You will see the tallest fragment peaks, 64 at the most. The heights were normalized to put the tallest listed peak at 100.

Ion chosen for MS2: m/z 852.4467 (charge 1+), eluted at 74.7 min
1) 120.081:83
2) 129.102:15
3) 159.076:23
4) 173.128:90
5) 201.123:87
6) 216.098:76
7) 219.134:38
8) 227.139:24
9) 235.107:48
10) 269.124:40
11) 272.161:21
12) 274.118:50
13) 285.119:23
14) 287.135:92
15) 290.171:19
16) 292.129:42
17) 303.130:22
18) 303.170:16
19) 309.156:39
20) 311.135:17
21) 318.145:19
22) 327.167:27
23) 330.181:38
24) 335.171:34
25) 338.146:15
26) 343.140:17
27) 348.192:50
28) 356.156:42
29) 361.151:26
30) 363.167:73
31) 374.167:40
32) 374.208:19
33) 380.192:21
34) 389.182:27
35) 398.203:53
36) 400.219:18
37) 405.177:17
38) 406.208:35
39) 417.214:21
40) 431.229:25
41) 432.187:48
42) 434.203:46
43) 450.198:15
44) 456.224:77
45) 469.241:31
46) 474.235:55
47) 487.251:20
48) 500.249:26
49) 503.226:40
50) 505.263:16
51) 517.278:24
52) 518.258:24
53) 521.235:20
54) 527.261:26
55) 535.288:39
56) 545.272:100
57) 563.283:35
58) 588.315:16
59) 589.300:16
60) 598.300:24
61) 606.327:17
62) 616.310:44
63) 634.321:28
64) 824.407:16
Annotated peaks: 120.081 (immonium F) | 173.128 (a2) | 201.123 (b2) | 216.098 (int. SGA) | 219.134 (y2) | 272.161 (y3-H2O) | 274.118 (int. FSG-H2O) | 287.135 (int. SGAA) | 290.171 (y3) | 292.129 (int. FSG) | 348.192 (b3) | 363.167 (int. FSGA) | 400.219 (y5-H2O) | 417.214 (b4-H2O) | 474.235 (b5-H2O) | 487.251 (y6-H2O) | 505.263 (y6) | 535.288 (a6) | 545.272 (b6-H2O) | 563.283 (b6) | 606.327 (a7) | 616.310 (b7-H2O) | 634.321 (b7)
Plausible peptides:
1. SIFSGAASL (very high)
PTMs: none; Elemental formula: C38H61N9O13; Theoretical neutral mass: 851.4389 Da; Matched intensity: 49%; From protein: Amyloid beta A4 precursor protein-binding family B member 1-interacting protein (APBB1IP, Q7Z5R6); Location: 102-110; Protein's organism: Homo sapiens; Observed mass: 851.439 Da

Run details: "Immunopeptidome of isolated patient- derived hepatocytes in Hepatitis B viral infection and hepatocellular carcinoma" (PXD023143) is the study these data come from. The sample under study is from Homo sapiens. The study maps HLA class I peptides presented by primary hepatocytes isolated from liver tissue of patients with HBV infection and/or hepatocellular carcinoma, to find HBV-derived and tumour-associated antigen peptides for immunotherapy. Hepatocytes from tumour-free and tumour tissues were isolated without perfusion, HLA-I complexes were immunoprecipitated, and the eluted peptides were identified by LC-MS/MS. The sample: extract: HLA-I bound peptides (immunoprecipitation). Digestion protocol: none (no protease). Which instrument and fragmentation? Orbitrap Fusion Lumos and HCD.